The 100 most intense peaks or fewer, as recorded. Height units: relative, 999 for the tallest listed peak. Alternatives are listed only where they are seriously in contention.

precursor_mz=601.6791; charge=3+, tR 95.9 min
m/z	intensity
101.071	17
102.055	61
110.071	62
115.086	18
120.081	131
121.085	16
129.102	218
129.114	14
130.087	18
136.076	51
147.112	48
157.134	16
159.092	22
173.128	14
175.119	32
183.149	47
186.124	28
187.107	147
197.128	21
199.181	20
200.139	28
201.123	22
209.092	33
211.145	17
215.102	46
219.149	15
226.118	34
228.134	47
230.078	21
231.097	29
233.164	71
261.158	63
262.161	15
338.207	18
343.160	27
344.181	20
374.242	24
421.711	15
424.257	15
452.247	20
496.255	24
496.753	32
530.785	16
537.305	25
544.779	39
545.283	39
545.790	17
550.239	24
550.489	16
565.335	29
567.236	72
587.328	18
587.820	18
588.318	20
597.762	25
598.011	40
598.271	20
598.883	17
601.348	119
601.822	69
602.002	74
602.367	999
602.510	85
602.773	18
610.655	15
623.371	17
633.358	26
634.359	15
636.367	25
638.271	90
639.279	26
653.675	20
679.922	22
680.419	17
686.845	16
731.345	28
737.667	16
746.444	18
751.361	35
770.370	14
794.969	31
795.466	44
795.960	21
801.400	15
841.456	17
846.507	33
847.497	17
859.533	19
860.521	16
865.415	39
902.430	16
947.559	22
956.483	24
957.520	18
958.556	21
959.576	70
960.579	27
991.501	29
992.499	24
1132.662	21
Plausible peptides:
1) DVTELIGKTPLVYLNK	tentative, 50%
2) DVTELIGKTPIVYLNK	tentative, 50%
Mass alone cannot separate the I and L versions.
Fragment matches for the first candidate:
102.055,Imm-E
129.102,y1-18
130.087,y1-17
136.076,Imm-Y
147.112,y1
187.107,a2
215.102,b2
261.158,y2
262.161,y2 isotope
344.181,internal TEL
374.242,y3
537.305,y4
623.371,y11^2+
636.367,y5
679.922,y12^2+
680.419,y12^2+ isotope
794.969,y14^2+
795.466,y14^2+ isotope
846.507,y7
947.559,y8
957.520,b9
1132.662,y10

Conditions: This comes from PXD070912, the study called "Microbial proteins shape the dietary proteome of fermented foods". Experimental condition: material: tempeh; extract: SDS lysate, S-Trap tryptic peptides. Digestion protease: trypsin. MS/MS on Orbitrap Exploris 480, fragmentation by HCD.